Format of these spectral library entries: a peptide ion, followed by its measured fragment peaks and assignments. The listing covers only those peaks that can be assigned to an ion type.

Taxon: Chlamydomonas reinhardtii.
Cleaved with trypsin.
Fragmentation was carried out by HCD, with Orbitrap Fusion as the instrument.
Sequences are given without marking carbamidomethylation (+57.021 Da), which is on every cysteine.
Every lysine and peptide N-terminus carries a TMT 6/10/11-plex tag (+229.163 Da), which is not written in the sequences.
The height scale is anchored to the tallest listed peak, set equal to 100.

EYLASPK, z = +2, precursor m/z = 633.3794
#1 230.17|82 (tag ion)
#2 331.22|19 (a1)
#3 359.21|59 (b1)
#4 376.28|34 (y1)
#5 473.33|100 (y2)
#6 494.29|11 (a2)
#7 522.28|48 (b2)
#8 542.35|5 (y3-H2O)
#9 560.36|52 (y3)
#10 607.37|15 (a3)
#11 624.37|20 (prec-H2O²⁺)
#12 631.40|66 (y4)
#13 635.36|55 (b3)
#14 706.40|61 (b4)
#15 744.48|31 (y5)
#16 765.43|7 (a5)
#17 775.41|10 (b5-H2O)
#18 793.43|71 (b5)
#19 907.55|51 (y6)
Estimated confidence: 99%

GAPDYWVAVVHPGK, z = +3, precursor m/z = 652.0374
#1 110.07|19 (immonium H)
#2 136.08|6 (immonium Y)
#3 159.09|20 (immonium W)
#4 171.11|2 (internal VA)
#5 230.17|9 (tag ion)
#6 235.12|3 (internal HP)
#7 237.13|4 (internal VH)
#8 265.68|4 (y3²⁺)
#9 334.21|7 (y4²⁺)
#10 358.23|3 (b2)
#11 376.28|19 (y1)
#12 433.30|15 (y2)
#13 468.79|2 (y7²⁺)
#14 530.35|100 (y3)
#15 570.31|14 (b4)
#16 646.36|2 (prec-NH3³⁺)
#17 649.40|10 (y4-H2O)
#18 667.41|17 (y4)
#19 733.37|38 (b5)
#20 766.48|9 (y5)
#21 865.55|4 (y6)
#22 891.45|5 (a6)
#23 919.45|34 (b6)
#24 936.58|6 (y7)
#25 990.53|2 (a7)
#26 1018.52|10 (b7)
#27 1089.56|20 (b8)
#28 1188.63|14 (b9)
#29 1287.70|14 (b10)
Estimated confidence: 99%

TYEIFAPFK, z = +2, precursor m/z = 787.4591
#1 230.17|75 (tag ion)
#2 376.27|56 (y1)
#3 595.32|35 (a3)
#4 620.40|100 (y3)
#5 623.32|42 (b3)
#6 736.41|59 (b4)
#7 838.50|37 (y5)
#8 883.48|38 (b5)
Estimated confidence: 95%

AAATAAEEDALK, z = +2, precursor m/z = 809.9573
#1 230.17|79 (tag ion)
#2 273.21|23 (a1)
#3 301.21|45 (b1)
#4 344.25|12 (a2)
#5 372.25|50 (b2)
#6 376.28|90 (y1)
#7 443.28|51 (b3)
#8 489.36|22 (y2)
#9 544.33|43 (b4)
#10 560.40|100 (y3)
#11 615.37|44 (b5)
#12 675.42|26 (y4)
#13 686.41|34 (b6)
#14 800.96|63 (prec-H2O²⁺)
#15 804.46|25 (y5)
#16 815.44|33 (b7)
#17 915.49|9 (y6-H2O)
#18 933.51|34 (y6)
#19 944.49|19 (b8)
#20 1004.55|48 (y7)
#21 1059.51|96 (b9)
#22 1075.58|44 (y8)
#23 1130.55|42 (b10)
#24 1176.63|48 (y9)
#25 1243.65|39 (b11)
#26 1247.67|32 (y10)
#27 1318.69|47 (y11)
Estimated confidence: 99%

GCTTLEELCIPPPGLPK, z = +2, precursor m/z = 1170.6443
#1 230.17|10 (tag ion)
#2 349.19|4 (internal PPPG)
#3 365.22|2 (internal PPGL)
#4 376.28|4 (y1)
#5 447.22|2 (b2)
#6 462.27|10 (internal PPPGL)
#7 473.33|58 (y2)
#8 520.27|2 (a3)
#9 548.27|4 (b3)
#10 586.42|4 (y3)
#11 621.32|2 (a4)
#12 643.43|3 (y4)
#13 649.32|9 (b4)
#14 734.41|3 (a5)
#15 740.49|27 (y5)
#16 762.40|13 (b5)
#17 837.54|37 (y6)
#18 863.45|3 (a6)
#19 891.45|19 (b6)
#20 934.59|100 (y7)
#21 992.50|4 (a7)
#22 1020.49|27 (b7)
#23 1047.68|3 (y8)
#24 1105.58|3 (a8)
#25 1133.57|22 (b8)
#26 1161.63|2 (prec-H2O²⁺)
#27 1207.71|2 (y9)
#28 1265.62|13 (a9)
#29 1275.60|3 (b9-H2O)
#30 1293.60|50 (b9)
#31 1378.69|9 (a10)
#32 1388.68|2 (b10-H2O)
#33 1406.69|36 (b10)
#34 1449.83|2 (y11)
Estimated confidence: 99%